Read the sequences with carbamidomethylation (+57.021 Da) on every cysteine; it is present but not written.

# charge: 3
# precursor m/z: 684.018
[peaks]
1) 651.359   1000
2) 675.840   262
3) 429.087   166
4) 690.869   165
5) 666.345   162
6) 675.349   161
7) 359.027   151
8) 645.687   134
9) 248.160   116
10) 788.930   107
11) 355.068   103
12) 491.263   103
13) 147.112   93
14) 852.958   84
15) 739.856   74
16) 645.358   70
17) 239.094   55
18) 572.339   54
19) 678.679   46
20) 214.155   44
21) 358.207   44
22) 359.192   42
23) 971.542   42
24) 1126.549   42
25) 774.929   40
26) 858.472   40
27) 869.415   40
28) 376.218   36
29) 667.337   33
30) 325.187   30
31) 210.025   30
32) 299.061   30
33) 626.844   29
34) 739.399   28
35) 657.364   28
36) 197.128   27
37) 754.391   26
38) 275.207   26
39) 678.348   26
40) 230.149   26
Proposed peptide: NLRKS(+79.97)REDLSAQPVQTK
Conf.: 0.99
Modified residues: phosphorylation on S5; From protein: Tight junction protein 1 (Tjp1, P39447); Location: 613-629; Protein's organism: Mus musculus; Neutral mass: 2049.032 Da
Peaks accounted for:
147.112: y1
197.128: internal PV
230.149: y2-H2O
248.160: y2
325.187: internal QPV
358.207: y3-H2O
359.192: y3-NH3
376.218: y3
491.263: b8-H3PO4^2
572.339: y5
626.844: b11-H3PO4^2
651.359: precursor-H3PO4^3
678.348: precursor-NH3^3
678.679: precursor-NH3^3 isotope
690.869: b12-H3PO4^2
739.399: b13-H3PO4^2
739.856: b12^2
788.930: b14-H3PO4^2
852.958: b15-H3PO4^2
858.472: y8
971.542: y9

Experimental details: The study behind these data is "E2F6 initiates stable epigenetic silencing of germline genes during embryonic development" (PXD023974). Taxonomy: Mus musculus. Sample details: strain: E14TG2a embryonic stem cells; material: nuclear extract; genotype: control (no tagged E2F6); treatment: anti-HA immunoprecipitation. The instrument was Q Exactive Plus.